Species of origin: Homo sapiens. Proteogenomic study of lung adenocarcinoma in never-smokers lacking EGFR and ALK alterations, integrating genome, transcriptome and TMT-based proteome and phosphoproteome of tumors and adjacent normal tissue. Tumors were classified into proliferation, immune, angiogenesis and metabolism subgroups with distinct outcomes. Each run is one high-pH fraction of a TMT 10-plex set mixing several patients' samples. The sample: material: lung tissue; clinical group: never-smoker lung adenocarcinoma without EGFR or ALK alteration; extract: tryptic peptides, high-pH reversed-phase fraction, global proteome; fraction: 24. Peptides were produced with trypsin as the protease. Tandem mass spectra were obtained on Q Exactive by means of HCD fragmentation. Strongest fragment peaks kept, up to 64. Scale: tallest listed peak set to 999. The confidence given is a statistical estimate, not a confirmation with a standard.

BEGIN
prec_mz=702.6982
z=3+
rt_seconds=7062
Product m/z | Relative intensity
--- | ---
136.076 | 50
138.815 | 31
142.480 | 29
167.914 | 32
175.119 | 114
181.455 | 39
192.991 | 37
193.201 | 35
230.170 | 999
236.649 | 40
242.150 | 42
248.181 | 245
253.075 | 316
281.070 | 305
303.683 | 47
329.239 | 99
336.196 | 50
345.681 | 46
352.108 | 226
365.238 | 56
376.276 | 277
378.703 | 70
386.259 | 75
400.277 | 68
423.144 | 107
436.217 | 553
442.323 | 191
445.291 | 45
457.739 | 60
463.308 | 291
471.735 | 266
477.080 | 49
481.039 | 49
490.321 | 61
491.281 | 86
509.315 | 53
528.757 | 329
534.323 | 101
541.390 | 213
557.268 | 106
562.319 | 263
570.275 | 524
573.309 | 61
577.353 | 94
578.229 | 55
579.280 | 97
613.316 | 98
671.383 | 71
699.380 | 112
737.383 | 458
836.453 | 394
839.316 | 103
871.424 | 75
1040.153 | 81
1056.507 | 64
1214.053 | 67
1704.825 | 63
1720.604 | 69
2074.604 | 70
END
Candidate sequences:
  (+229.16)-FNAHGDANTIVC(+57.02)NSK(+229.16) | 99%
Modified residues: a TMT 6/10/11-plex tag on the N-terminus, carbamidomethylation on C12 and a TMT 6/10/11-plex tag on K15; Calculated monoisotopic mass: 2105.0730 Da; Matched intensity: 59%; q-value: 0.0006; Protein match: Galectin-1 (LGALS1, P09382)
Annotated peaks: intact tag (230.170), y1 (376.276), b5++ (378.703), b6++ (436.217), y2 (463.308), b7++ (471.735), b2 (491.281), b8++ (528.757), a3 (534.323), b3 (562.319), b9-H2O++ (570.275), y3 (577.353), b9++ (579.280), a4 (671.383), b4 (699.380), y4 (737.383), y5 (836.453), b6 (871.424), b8 (1056.507)